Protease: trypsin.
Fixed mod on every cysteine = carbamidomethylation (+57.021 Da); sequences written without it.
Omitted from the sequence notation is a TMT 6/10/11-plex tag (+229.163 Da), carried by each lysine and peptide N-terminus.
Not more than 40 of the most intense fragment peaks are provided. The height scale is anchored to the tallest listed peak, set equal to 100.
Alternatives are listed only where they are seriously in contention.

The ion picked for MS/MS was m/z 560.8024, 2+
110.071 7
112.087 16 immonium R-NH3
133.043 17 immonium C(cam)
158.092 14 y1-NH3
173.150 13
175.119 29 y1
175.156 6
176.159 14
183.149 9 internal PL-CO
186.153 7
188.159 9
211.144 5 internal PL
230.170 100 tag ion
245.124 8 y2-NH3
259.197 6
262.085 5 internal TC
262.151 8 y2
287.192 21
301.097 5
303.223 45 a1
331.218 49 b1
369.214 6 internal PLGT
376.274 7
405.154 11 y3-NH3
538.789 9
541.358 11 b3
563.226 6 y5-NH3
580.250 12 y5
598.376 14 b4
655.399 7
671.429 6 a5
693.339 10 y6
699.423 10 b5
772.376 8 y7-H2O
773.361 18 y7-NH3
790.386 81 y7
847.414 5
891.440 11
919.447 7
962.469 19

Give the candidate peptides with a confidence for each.
TPLGTCSR
Certainty: near certain
Alternative assignments: none